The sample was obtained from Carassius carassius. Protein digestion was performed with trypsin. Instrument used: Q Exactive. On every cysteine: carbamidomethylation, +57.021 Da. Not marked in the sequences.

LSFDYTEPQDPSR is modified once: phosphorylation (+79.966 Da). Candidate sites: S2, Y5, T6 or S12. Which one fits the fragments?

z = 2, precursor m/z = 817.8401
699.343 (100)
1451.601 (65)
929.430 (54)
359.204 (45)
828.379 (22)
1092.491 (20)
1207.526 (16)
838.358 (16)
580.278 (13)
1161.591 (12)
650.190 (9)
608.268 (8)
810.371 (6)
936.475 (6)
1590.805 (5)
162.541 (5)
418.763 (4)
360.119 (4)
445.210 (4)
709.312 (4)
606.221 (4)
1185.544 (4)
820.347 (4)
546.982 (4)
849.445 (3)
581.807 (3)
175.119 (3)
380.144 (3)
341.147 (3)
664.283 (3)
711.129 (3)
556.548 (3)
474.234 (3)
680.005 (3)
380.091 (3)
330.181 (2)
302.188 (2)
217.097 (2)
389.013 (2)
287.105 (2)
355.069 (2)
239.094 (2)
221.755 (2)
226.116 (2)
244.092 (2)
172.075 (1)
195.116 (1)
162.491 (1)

The ions y9 at 1092.491 and y10 at 1207.526 fit S2 and not Y5. Checked against y8 at 929.430, y9 at 1092.491 and y10 at 1207.526: S2 fits, no fit for T6. Supporting ion data: y3 at 359.204, y6 at 699.343 and y8 at 929.430. Fit: S2, not S12. The position is S2, as in LS(+79.97)FDYTEPQDPSR.

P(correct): 99%
Annotation: y1 at 175.119, y3 at 359.204, y4 at 474.234, y6 at 699.343, y7 at 828.379, y8 at 929.430, y9 at 1092.491, y10 at 1207.526, y7-H2O at 810.371, b3-H3PO4 at 330.181, b4-H3PO4 at 445.210, b5-H3PO4 at 608.268, b6-H3PO4 at 709.312, b7-H3PO4 at 838.358, int QD at 244.092, int PQD at 341.147, int DYT at 380.144